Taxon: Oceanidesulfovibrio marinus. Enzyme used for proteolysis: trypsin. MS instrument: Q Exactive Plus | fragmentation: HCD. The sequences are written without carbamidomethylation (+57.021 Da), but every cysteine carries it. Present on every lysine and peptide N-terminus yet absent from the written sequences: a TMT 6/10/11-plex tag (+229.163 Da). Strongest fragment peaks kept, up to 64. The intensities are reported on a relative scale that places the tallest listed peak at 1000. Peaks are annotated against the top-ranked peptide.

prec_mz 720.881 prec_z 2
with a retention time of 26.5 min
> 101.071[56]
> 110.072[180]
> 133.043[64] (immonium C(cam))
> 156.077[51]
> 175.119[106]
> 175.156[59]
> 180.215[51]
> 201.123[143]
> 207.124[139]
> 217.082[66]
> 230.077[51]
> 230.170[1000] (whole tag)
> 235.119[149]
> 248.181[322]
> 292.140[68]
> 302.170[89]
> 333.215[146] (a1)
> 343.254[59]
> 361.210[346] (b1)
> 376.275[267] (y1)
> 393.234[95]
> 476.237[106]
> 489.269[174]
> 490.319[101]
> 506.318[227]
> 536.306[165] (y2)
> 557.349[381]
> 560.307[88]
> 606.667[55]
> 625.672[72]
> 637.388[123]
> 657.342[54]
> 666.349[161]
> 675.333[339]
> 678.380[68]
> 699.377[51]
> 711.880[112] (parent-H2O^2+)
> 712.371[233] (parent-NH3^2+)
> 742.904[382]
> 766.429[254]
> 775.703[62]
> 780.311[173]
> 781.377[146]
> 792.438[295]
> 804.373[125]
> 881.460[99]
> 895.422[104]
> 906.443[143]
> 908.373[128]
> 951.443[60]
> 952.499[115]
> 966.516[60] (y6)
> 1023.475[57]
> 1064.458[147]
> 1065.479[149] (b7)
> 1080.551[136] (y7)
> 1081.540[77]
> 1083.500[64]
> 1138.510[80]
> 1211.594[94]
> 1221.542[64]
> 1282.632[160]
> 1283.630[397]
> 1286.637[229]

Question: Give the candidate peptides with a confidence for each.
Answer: MNTTLDCK, probability 0.90

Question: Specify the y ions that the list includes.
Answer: y1, y2, y6 and y7.

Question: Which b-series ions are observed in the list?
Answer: b1 and b7.